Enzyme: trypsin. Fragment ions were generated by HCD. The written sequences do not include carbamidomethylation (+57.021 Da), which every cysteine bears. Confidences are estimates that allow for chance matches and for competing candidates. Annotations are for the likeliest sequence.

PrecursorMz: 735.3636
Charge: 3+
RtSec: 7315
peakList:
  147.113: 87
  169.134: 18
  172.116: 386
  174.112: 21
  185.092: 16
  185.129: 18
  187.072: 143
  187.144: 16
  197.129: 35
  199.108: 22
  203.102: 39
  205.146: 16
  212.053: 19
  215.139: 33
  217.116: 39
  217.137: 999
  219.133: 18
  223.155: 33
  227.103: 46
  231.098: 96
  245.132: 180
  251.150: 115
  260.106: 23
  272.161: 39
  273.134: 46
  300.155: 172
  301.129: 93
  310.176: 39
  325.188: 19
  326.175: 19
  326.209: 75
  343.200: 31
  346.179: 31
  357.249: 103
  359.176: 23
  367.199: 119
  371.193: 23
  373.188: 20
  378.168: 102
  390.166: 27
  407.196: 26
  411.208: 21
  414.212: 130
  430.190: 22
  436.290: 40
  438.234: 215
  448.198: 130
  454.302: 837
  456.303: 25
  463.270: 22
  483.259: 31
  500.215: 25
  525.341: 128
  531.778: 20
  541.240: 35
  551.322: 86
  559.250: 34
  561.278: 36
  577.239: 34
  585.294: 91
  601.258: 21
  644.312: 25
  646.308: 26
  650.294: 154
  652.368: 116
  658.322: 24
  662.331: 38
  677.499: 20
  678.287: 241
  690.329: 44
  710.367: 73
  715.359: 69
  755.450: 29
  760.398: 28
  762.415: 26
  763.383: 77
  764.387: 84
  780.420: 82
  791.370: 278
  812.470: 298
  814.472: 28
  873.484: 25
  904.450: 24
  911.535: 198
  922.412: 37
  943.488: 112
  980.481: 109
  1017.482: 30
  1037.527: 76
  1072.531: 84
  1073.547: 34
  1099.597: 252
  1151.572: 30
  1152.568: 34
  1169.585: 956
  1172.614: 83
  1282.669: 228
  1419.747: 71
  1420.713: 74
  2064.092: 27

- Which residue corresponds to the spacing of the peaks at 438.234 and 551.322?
  A residue mass of 113.084, that of leucine or isoleucine (L/I), matches the observed gap of 113.088.

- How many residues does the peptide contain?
  18 residues in total.

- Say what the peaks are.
  147.113  y1
310.176  y2
367.199  y3
438.234  y4
551.322  y5
652.368  y6
780.420  y7
943.488  y8
1072.531  y9
1169.585  y10
585.294  y10++
1282.669  y11
710.367  y12++
980.481  y16++
245.132  b2
346.179  b3
922.412  b7
762.415  y7-H2O
1151.572  y10-H2O
1152.568  y10-NH3
1017.482  b8-H2O
217.137  a2
325.188  int QTL-H2O
343.200  int QTL
378.168  int TEF
390.166  int PEY
414.212  int YHL
448.198  int FYH
577.239  int EFYH

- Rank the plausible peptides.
  1. MLTEFYHLPEYQTLAGYK | confident